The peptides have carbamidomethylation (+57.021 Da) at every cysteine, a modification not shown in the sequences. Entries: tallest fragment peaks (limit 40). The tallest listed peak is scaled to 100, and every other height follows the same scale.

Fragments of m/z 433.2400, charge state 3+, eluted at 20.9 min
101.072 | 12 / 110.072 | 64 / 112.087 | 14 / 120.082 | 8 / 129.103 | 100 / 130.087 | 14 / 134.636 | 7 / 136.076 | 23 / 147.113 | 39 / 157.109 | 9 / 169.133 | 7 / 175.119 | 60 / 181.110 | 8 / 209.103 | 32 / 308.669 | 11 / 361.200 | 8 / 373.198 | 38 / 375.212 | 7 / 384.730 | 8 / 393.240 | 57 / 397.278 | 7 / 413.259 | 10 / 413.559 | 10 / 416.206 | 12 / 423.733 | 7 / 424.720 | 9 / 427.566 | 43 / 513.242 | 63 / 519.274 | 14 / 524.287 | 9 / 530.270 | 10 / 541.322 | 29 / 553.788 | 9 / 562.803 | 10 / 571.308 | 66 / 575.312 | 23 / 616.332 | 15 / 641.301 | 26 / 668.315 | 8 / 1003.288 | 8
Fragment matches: 175.119 is y_1 +R, 393.240 is y_6^2+, 571.308 is y_10^2+, 513.242 is b_5, 641.301 is b_6 +Q, 157.109 is y_1-H2O, 413.259 is y_3-NH3, 541.322 is y_4-NH3, 384.730 is y_6-NH3^2+, 553.788 is b_10-NH3^2+, 427.566 is precursor-NH3^3+, 101.072 is imm(Q), 112.087 is imm(R-NH3)
Possible identities:
  RPSGDQVQVRR	probable, 90%
PTMs: none
Monoisotopic mass: 1296.7011 Da
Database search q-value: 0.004
Protein's organism: Homo sapiens

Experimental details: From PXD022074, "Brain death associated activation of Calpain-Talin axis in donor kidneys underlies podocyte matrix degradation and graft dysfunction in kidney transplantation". This one is from Homo sapiens. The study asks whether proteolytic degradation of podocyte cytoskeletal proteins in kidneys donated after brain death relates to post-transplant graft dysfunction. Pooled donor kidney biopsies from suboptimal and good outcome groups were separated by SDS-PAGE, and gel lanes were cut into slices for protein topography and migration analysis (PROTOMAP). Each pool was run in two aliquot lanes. Sample details: run type: fraction series; material: kidney cortex biopsy, pooled; fraction: gel slice 06. The proteins underwent trypsin digestion. Data were collected on Q Exactive HF.